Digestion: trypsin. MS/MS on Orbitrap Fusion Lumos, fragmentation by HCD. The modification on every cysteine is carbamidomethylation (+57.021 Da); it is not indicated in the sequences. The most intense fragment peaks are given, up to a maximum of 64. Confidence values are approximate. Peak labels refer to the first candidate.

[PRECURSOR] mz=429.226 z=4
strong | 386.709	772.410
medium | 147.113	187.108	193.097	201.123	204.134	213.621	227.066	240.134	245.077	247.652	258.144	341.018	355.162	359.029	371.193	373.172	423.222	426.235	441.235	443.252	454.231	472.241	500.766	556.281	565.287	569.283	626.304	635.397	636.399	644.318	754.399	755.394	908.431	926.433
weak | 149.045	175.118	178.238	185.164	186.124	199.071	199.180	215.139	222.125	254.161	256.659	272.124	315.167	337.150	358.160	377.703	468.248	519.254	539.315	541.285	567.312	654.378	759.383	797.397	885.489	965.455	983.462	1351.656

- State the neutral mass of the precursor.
  1712.875 Da, the result of (m/z minus 1.00728) times 4.

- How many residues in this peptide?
  14 residues long.

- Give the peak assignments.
  147.113 -> y(1) +K | 204.134 -> y(2) +G | 519.254 -> y(4) +WE | 772.410 -> y(6) +PR | 386.709 -> y(6)^2+ | 885.489 -> y(7) +I | 443.252 -> y(7)^2+ | 500.766 -> y(8)^2+ +D | 565.287 -> y(9)^2+ +E | 258.144 -> b(2) +EK | 373.172 -> b(3) +D | 472.241 -> b(4) +V | 186.124 -> y(2)-18 | 187.108 -> y(2)-17 | 315.167 -> y(3)-18 | 754.399 -> y(6)-18 | 377.703 -> y(6)-18^2+ | 556.281 -> y(9)-18^2+ | 240.134 -> b(2)-18 | 355.162 -> b(3)-18 | 454.231 -> b(4)-18 | 567.312 -> b(5)-18 | 227.066 -> internal ED-18 | 245.077 -> internal ED | 254.161 -> internal PR | 358.160 -> internal LED | 569.283 -> internal PRWE | 626.304 -> internal PRWEG

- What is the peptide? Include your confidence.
  EKDVLEDIPRWEGK
Assignment confidence: 0.99
Next best: n/a

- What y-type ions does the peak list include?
  y1, y2, y4, y6, y7, y8 and y9.